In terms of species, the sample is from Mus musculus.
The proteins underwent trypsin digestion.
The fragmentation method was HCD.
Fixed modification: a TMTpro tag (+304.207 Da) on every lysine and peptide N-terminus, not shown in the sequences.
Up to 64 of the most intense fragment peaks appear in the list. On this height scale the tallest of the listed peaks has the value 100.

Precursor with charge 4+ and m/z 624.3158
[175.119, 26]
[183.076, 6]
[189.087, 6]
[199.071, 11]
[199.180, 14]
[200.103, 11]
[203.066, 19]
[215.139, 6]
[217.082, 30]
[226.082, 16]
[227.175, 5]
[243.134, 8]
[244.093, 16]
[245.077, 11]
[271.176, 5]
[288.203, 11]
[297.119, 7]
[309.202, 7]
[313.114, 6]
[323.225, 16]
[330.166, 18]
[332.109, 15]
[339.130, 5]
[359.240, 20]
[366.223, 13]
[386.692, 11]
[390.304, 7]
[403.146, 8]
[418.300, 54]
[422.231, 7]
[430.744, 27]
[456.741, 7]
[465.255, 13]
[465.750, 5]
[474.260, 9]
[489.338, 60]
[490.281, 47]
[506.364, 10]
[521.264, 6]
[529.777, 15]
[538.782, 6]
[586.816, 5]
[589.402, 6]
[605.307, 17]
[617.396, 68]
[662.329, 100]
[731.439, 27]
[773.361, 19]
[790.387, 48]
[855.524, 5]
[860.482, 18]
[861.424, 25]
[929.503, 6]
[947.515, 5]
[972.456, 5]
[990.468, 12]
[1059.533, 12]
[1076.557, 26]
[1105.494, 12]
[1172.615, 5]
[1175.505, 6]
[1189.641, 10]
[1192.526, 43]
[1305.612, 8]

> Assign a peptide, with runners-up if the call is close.
#1 IAQNESELISDEAQGDMALR: 99%

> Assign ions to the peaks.
175.119 y1, 288.203 y2, 359.240 y3, 490.281 y4, 605.307 y5, 662.329 y6, 790.387 y7, 861.424 y8, 990.468 y9, 1105.494 y10, 1192.526 y11, 1305.612 y12, 418.300 b1, 489.338 b2, 617.396 b3, 731.439 b4, 860.482 b5, 947.515 b6, 1076.557 b7, 1189.641 b8, 271.176 y2-NH3, 773.361 y7-NH3, 386.692 y7-H2O++, 972.456 y9-H2O, 1175.505 y11-NH3, 929.503 b6-H2O, 1059.533 b7-NH3, 1172.615 b8-NH3, 390.304 a1, 589.402 a3, 189.087 int ES-CO, 199.071 int ES-H2O, 199.180 int LI-CO, 200.103 int AQ, 203.066 int SD, 215.139 int EL-CO, 217.082 int ES, 226.082 int NE-H2O, 227.175 int LI, 243.134 int EL, 244.093 int NE, 245.077 int DE, 330.166 int SEL, 332.109 int SDE, 403.146 int SDEA

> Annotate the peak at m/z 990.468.
m/z 990.468 is y9: the last 9 residues (EAQGDMALR), charge 1+.

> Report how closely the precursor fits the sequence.
The theoretical m/z is 624.3158, which gives an error of 0.0 ppm.

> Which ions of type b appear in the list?
b1, b2, b3, b4, b5, b6, b7 and b8.